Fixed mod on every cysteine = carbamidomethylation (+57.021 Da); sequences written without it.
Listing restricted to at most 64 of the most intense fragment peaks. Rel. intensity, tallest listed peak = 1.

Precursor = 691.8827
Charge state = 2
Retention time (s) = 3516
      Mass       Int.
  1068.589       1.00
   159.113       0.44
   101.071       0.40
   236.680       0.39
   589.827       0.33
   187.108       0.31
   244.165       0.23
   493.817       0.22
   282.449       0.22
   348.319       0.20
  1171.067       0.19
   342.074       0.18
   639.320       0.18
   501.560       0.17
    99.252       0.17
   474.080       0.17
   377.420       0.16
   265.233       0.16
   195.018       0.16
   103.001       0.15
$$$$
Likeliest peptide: SVQPISEERIPK (confidence 90%)
Calculated mass: 1381.7565 Da; Backbone bonds with an ion: 3 of 11; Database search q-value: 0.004; Precursor neutral mass: 1381.751 Da; Residues whose order the peaks leave open: S1-V2, P4-I10, P11-K12
Fragment annotation: 101.071 (imm Q), 159.113 (a2), 187.108 (b2), 244.165 (y2), 589.827 (y10-H2O++), 1068.589 (y9)

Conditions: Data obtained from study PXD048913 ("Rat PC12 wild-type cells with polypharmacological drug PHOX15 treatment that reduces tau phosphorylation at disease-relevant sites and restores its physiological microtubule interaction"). The biological material was derived from Rattus norvegicus. The digestion used trypsin. Instrument | Q Exactive.